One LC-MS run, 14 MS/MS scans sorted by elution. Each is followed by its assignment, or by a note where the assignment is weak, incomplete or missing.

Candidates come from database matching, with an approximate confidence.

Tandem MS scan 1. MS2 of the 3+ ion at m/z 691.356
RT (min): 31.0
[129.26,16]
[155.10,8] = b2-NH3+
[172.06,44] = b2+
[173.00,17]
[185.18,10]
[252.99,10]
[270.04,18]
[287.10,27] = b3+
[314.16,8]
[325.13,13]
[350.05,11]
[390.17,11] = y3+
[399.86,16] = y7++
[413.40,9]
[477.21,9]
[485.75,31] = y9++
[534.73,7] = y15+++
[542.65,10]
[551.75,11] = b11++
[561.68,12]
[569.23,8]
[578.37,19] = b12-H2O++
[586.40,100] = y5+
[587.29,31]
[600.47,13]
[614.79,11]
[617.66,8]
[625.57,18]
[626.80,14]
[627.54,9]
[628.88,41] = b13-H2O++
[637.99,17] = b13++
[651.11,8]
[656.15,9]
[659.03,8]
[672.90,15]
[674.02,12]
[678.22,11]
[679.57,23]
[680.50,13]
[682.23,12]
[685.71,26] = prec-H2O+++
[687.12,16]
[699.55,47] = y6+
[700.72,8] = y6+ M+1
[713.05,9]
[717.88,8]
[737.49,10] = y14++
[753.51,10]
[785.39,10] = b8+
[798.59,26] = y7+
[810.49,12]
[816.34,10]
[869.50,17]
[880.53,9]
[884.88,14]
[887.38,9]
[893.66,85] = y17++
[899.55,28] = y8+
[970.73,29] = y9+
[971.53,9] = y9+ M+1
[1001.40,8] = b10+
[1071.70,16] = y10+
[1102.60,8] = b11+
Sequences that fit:
#1 NGDPSKGETN(deam)TATVLPVKDK - good, 85%
#2 something unlisted - speculative, 15%
Theoretical neutral mass: 2071.0433 Da
Bond coverage: 12 of 19

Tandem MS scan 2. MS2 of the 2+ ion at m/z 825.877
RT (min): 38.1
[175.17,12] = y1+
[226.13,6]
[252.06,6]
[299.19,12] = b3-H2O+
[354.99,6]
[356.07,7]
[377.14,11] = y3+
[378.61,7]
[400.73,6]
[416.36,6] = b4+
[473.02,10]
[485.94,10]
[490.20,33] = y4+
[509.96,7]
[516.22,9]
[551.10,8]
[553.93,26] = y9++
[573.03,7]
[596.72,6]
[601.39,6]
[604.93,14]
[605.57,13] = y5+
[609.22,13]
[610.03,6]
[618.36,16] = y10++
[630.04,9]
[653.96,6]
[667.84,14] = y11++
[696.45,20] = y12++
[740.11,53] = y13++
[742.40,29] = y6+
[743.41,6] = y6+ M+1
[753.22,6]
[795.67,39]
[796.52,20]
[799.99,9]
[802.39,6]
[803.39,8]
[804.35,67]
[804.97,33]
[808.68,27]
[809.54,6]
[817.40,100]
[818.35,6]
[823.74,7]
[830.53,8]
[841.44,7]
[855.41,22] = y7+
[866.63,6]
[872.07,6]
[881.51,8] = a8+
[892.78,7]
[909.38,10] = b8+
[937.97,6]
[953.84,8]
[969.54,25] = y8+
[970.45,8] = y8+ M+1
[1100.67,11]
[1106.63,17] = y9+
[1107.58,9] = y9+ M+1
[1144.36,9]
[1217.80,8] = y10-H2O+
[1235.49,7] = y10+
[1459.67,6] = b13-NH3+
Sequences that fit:
#1 (carb)-ESGVEHNLHDISDR - good, 85%
#2 something unlisted - speculative, 15%
Theoretical neutral mass: 1649.7394 Da
Bond coverage: 12 of 13

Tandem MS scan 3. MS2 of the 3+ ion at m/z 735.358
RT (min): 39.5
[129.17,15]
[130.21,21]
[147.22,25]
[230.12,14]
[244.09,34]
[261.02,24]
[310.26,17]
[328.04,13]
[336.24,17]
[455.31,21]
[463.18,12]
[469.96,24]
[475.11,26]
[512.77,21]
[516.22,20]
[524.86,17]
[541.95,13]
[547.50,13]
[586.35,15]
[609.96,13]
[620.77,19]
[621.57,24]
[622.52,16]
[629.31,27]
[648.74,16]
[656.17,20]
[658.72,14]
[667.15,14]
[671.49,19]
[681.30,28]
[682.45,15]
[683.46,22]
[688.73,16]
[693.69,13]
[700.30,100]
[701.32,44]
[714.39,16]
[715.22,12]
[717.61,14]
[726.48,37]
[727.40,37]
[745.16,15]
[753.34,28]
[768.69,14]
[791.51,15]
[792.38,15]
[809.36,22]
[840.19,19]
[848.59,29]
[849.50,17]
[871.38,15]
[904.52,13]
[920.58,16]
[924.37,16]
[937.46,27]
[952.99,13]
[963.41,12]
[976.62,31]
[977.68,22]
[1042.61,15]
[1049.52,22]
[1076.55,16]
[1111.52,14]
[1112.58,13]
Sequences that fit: unknown

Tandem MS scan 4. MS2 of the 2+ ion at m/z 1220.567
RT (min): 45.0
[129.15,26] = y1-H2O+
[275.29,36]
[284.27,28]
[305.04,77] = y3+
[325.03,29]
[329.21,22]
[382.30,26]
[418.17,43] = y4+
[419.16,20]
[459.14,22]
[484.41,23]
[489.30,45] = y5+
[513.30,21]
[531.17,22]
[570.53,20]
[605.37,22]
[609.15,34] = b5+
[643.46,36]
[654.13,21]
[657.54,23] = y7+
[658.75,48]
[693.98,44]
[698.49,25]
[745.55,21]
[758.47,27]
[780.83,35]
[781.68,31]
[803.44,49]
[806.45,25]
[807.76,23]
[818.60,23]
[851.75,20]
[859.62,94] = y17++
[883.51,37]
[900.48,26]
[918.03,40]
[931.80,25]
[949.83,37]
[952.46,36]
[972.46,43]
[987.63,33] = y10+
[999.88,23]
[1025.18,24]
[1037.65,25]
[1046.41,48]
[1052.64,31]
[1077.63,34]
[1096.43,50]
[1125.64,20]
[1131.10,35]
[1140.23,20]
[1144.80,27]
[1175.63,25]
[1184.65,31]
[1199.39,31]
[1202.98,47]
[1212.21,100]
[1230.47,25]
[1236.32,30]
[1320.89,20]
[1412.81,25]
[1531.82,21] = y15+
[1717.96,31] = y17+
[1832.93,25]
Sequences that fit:
#1 YSTEQNGEDVN(deam)SKGIC(cam)PAALGTK - tentative, 40%
#2 YSTEQN(deam)GEDVNSKGIC(cam)PAALGTK - speculative, 20%
#3 something unlisted - tentative, 40%
Positional isomers that this scan does not fully resolve.

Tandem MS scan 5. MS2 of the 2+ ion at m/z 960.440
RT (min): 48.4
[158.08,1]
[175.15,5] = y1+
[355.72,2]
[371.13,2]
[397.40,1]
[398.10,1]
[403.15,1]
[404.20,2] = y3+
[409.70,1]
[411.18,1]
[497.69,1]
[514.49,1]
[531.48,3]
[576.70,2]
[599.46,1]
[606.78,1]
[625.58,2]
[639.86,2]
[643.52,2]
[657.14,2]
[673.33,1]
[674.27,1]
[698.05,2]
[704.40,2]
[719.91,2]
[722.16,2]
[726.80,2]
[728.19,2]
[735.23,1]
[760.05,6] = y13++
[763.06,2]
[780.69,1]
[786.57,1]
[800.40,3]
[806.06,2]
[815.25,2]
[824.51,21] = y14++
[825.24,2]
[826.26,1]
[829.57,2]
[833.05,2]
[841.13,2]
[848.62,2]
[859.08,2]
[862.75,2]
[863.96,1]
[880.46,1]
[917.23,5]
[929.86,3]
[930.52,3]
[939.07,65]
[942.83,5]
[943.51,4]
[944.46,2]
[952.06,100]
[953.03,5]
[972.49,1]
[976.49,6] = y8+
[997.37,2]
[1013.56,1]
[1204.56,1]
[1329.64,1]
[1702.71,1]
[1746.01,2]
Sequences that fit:
#1 (carb)-GGDEGTRLDQLTTENDR - good, 85%
#2 something unlisted - speculative, 15%
Theoretical neutral mass: 1918.8617 Da
Bond coverage: 5 of 16

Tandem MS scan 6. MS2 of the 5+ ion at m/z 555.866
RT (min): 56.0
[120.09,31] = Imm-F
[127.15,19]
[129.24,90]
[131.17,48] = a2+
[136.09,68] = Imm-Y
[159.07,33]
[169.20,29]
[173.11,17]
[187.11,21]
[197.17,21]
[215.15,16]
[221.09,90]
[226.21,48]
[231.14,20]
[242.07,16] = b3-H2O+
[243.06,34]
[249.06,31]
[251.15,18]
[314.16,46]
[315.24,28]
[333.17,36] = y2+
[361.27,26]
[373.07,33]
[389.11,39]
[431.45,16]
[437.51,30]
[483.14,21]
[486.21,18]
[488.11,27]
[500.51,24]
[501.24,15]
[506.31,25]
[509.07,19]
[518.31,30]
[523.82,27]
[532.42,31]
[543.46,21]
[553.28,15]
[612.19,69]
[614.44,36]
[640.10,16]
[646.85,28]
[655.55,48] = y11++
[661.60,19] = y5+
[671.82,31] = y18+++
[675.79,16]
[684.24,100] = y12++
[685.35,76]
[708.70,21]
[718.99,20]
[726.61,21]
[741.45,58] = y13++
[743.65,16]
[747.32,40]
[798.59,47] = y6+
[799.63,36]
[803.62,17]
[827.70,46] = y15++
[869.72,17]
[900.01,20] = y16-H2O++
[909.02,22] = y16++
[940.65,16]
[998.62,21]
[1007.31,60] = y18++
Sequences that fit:
#1 SATFMPKPVYGDN(deam)GSGMHVHQSIWK - speculative, 20%
#2 SATFMPKPVYGDNGSGMHVHQ(deam)SIWK - speculative, 20%
#3 something unlisted - tentative, 60%
Positional isomers that this scan does not fully resolve.

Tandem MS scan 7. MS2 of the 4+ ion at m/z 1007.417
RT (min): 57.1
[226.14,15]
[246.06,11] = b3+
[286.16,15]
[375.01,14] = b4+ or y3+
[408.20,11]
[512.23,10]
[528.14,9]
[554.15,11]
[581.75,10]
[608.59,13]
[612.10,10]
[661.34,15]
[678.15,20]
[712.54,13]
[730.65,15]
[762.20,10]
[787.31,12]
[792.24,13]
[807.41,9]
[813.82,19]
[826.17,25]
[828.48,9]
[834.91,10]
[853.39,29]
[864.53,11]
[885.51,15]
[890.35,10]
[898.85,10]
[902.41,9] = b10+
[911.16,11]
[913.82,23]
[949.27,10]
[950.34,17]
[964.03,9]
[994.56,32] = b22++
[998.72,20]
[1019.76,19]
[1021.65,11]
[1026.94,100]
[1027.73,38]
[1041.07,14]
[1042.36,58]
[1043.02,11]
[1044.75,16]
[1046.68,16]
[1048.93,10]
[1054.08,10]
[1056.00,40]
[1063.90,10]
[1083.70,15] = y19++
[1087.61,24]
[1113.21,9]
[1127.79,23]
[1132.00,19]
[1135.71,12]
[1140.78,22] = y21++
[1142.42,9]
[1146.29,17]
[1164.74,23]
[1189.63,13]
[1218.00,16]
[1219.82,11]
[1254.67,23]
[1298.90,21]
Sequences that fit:
#1 GGMEPGMGGQPGGQMGGQMGGQMQQGAMGDDMGQEQRPMK picked at isotope +2 - tentative, 45%
#2 GGMEPGMGGQPGGQMGGQMGGQMQQ(deam)GAMGDDMGQEQRPMK picked at isotope +1 - speculative, 10%
#3 GGMEPGMGGQPGGQMGGQMGGQMQQGAMGDDMGQ(deam)EQRPMK picked at isotope +1 - speculative, 10%
#4 GGMEPGMGGQPGGQMGGQMGGQMQQGAMGDDMGQEQ(deam)RPMK picked at isotope +1 - speculative, 5%
#5 something unlisted - speculative, 30%
A deamidated peptide is hard to tell from a heavier isotope of the unmodified one.

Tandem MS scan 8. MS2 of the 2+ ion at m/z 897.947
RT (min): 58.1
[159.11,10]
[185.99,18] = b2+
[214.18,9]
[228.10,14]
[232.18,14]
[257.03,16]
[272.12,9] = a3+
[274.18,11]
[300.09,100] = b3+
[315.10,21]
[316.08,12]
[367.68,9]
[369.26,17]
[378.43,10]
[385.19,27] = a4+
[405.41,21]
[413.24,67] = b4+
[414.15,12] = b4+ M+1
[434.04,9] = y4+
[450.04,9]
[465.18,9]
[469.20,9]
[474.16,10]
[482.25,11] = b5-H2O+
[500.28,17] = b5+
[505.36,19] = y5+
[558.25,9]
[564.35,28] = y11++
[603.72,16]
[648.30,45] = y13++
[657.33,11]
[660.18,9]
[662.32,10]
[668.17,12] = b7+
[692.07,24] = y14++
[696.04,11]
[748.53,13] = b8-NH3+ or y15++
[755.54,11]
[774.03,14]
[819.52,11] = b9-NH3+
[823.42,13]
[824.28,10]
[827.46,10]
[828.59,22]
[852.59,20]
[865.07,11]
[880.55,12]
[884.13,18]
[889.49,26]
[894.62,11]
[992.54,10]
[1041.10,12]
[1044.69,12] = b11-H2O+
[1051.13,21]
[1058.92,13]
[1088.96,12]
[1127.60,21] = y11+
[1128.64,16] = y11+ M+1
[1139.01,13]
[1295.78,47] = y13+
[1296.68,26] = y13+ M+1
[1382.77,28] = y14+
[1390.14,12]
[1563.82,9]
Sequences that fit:
#1 (carb)-AANISPAPAEPVEAGTEK - tentative, 40%
#2 something unlisted - tentative, 60%

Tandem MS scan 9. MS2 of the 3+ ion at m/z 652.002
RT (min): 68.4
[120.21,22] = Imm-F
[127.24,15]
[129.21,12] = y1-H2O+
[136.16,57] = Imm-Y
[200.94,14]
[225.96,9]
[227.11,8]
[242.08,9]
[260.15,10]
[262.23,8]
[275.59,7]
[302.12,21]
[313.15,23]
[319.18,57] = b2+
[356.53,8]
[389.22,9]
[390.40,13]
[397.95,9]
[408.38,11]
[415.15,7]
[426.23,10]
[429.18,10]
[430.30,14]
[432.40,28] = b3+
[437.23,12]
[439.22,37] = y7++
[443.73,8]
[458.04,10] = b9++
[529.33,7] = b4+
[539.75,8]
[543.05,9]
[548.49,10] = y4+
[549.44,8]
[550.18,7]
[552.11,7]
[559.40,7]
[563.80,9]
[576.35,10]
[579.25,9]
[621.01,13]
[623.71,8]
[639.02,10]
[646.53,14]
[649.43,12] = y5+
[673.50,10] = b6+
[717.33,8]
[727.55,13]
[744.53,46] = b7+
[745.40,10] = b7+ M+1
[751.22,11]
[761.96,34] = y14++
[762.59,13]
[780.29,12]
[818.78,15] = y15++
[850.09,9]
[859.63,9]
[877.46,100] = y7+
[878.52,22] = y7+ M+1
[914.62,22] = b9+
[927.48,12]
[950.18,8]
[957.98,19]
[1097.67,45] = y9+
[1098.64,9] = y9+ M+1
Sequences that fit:
#1 (carb)-FKIPSGAIGYPMTYTHK - good, 85%
#2 something unlisted - speculative, 15%
Theoretical neutral mass: 1952.9819 Da
Bond coverage: 10 of 16

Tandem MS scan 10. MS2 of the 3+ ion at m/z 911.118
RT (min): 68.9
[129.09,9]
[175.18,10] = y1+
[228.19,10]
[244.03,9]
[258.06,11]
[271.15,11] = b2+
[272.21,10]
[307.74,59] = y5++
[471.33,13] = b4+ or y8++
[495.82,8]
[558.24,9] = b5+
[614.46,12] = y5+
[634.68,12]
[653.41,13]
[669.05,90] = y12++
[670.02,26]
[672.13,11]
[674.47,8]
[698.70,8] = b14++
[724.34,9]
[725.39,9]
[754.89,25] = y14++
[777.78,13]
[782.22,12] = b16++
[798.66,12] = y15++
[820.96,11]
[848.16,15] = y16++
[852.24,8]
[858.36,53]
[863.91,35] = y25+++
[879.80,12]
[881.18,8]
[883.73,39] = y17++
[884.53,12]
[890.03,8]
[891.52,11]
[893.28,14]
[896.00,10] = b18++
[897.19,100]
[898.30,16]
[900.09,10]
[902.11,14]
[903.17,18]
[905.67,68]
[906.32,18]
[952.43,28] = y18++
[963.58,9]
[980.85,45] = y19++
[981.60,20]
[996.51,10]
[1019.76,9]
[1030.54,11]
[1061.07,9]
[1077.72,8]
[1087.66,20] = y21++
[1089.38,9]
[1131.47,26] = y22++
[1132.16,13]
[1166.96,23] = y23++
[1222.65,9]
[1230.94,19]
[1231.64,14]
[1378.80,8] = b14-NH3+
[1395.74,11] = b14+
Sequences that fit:
#1 (carb)-VQEASDVGHAVSGDPAQVVLDAPRDR - fair, 80%
#2 something unlisted - speculative, 20%

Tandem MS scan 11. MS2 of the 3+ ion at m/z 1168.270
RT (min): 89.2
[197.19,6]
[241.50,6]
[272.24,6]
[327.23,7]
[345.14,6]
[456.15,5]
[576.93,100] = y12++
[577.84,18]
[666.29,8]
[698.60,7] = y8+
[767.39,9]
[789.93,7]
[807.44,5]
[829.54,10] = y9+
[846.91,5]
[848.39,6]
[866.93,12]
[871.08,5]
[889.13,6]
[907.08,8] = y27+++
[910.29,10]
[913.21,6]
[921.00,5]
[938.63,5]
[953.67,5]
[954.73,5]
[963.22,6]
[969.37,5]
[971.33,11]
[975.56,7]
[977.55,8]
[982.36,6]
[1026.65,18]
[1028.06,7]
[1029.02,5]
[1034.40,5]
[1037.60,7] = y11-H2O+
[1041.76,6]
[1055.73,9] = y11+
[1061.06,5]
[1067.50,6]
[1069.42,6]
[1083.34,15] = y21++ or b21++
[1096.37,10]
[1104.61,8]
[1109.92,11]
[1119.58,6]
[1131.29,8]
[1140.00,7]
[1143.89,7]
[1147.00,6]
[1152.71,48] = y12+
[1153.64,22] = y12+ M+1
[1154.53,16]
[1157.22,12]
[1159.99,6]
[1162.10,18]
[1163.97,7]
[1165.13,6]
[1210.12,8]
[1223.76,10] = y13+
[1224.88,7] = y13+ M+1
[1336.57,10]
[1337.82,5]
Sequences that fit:
#1 ESGVTPVIRGDAGPNEC(cam)ALQILAPPEMPAALAAGK picked at isotope +2 - good, 90%
Theoretical neutral mass: 3499.7803 Da
Bond coverage: 6 of 34

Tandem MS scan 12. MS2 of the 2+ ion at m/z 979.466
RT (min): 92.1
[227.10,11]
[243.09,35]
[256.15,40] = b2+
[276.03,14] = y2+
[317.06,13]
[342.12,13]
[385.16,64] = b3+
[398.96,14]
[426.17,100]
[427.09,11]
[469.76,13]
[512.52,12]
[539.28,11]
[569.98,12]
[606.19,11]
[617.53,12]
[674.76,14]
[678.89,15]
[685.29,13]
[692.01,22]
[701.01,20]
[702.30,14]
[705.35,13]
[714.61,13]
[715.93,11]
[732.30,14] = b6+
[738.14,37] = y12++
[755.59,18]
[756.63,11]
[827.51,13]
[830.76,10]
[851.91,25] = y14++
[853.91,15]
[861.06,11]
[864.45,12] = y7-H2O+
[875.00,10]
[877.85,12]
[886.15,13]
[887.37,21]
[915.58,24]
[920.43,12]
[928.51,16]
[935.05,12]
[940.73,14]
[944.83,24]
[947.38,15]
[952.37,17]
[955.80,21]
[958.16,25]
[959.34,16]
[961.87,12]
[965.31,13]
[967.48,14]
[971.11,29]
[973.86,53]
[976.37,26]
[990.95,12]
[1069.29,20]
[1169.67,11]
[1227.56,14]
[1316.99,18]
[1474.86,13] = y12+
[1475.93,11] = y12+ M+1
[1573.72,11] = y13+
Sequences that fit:
#1 (carb)-VLEVTFNDDEKAMFEK - speculative, 30%
#2 something unlisted - fair, 70%

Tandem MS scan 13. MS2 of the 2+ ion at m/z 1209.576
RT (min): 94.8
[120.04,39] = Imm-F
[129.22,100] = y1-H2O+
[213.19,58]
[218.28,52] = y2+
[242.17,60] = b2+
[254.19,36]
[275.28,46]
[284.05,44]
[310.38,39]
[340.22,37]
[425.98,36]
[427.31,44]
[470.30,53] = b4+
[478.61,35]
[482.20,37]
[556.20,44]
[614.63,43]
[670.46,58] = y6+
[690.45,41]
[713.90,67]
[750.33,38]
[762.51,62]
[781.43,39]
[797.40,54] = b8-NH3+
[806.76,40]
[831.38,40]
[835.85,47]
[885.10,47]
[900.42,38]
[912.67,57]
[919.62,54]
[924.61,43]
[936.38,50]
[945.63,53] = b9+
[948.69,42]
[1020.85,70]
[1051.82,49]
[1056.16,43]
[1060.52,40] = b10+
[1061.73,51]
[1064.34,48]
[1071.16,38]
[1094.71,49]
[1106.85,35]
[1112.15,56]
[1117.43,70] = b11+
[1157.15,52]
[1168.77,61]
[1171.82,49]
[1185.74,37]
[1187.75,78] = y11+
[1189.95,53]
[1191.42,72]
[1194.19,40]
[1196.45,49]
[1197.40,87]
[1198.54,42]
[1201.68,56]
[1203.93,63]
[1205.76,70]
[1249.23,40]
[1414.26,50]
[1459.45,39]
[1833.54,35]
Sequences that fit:
#1 LKLDDASAMDGLMDEAAYAAFAK picked at isotope +1 - fair, 75%
#2 something unlisted - speculative, 25%

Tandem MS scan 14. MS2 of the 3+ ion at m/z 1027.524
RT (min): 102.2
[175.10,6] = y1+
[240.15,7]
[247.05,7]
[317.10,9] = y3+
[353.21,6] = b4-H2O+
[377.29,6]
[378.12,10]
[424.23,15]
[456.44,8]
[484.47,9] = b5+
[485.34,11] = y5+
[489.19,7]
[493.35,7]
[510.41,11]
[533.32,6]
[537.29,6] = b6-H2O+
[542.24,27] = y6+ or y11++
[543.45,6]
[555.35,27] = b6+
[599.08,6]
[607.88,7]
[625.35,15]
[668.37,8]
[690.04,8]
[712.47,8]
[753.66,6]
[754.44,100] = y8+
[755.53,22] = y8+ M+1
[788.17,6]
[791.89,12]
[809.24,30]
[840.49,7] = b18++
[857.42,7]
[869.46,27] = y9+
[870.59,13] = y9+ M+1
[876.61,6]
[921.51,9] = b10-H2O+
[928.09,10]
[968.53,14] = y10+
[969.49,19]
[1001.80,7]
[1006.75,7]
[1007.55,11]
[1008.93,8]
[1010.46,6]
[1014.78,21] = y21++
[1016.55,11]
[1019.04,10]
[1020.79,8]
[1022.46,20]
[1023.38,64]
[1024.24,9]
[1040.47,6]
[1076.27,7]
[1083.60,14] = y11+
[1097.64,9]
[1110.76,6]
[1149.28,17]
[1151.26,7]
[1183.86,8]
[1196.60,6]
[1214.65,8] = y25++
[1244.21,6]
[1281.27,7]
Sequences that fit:
#1 LGLSLAPASEIGLGDEGVAVM(ox)DVDPDGPAAAR picked at isotope +1 - good, 90%
Theoretical neutral mass: 3078.5179 Da
Bond coverage: 12 of 31

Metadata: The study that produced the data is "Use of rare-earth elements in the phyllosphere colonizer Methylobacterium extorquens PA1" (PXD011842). The material is from Methylorubrum extorquens PA1. Protease for the digest: trypsin. Fragmentation by HCD; spectra measured on Orbitrap Fusion. Expect fragment mass errors of up to 0.5 m/z.